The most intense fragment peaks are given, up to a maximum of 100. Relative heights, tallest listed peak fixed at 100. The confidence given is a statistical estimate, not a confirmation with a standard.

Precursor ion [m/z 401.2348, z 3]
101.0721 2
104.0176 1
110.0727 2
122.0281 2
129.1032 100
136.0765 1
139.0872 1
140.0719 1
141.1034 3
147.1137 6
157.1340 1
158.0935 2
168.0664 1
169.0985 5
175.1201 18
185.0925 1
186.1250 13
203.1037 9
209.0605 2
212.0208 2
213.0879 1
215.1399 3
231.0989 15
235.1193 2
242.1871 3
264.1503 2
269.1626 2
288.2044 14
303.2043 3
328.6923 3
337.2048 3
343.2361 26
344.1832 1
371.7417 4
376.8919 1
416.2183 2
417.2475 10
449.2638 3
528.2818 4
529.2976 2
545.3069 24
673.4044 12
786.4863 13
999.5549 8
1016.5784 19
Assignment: GKTEIKQELR
How sure: 99%
PTMs: none | Precursor mass error: -0.1 ppm | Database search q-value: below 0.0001 | From protein: 2,3,4,5-tetrahydropyridine-2,6-dicarboxylate N-acetyltransferase (dapH, O34981) | Measured neutral mass: 1200.683 Da
Fragment assignments:
y1 175.1201
y2 288.2044
y3 417.2475
y4 545.3069
y5 673.4044
y5^2 337.2048
y6 786.4863
y8 1016.5784
b2 186.1250
b4 416.2183
b5 529.2976
y1-NH3 158.0935
y4-NH3 528.2818
y4-H2O^2 264.1503
y5-NH3^2 328.6923
y7-H2O^2 449.2638
y8-NH3 999.5549
b2-NH3 169.0985
b3-H2O 269.1626
TE-CO internal 203.1037
TE-H2O internal 213.0879
TE internal 231.0989
IK internal 242.1871
TEI internal 344.1832
immonium Q 101.0721

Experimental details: The sample analysed here came from Bacillus subtilis subsp. subtilis str. 168. Sample details: strain: 168. Proteolysis: trypsin. Mass spectrometer used: Q Exactive.